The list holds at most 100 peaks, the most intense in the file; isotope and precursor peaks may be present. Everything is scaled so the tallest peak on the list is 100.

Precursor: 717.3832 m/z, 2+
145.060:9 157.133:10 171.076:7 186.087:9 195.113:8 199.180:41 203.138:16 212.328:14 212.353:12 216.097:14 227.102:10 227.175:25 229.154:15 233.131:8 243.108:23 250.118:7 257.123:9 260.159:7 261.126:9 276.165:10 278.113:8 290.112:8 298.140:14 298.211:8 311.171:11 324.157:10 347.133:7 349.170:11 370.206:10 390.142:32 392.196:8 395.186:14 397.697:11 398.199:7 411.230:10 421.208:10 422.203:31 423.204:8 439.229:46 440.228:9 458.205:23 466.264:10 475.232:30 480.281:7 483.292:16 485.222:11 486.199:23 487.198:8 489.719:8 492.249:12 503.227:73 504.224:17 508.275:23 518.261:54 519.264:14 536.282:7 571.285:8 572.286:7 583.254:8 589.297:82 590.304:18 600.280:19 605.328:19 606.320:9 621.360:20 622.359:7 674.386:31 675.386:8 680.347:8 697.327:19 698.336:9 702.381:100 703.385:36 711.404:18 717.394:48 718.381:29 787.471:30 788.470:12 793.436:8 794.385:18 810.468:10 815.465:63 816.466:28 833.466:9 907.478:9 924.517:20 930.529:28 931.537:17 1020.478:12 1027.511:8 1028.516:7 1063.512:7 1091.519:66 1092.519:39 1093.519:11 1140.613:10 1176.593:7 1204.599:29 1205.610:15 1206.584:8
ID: LIANALDVNYSGAI
Probability correct: 90%
PTMs: none; Elemental formula: C64H104N16O21; Calculated mass: 1432.7562 Da; Precursor mass error: -3.0 ppm; Intensity explained: 11%; Backbone bonds with an ion: 8 of 13
Annotation:
mz,ion
199.18,a2
203.14,y2
227.18,b2
260.16,y3
298.21,b3
466.26,b5-NH3
483.29,b5
492.25,y5-H2O
711.40,b7
793.44,b8-NH3
810.47,b8
907.48,b9-NH3
924.52,b9
Probable co-eluting peptide: GGQM(ox)LPPPPEALIP/2 at m/z 716.88, with y2 229.15, b3 243.11, b4 390.14, b5 503.23, b6 600.28, b7 697.33, b8 794.39, y9 930.53, b10 1020.48, b11 1091.52, b12 1204.60

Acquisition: The origin of the sample is Chlamydomonas reinhardtii. The study maps in vivo protease substrates of the two metacaspases (type I and type II) of the green alga Chlamydomonas reinhardtii under standard conditions and salt stress. Wild type and each metacaspase mutant were differentially labelled at protein N-termini, mixed 1:1, and N-terminal peptides enriched, giving four mixed samples (two mutants by two conditions). The sample: material: cells; extract: N-terminal peptides enriched by strong cation exchange; mix: wild type (light label) and metacaspase mutant (heavy label). Proteins were cut into peptides with trypsin. Tandem mass spectra were obtained on Q Exactive HF by means of HCD fragmentation.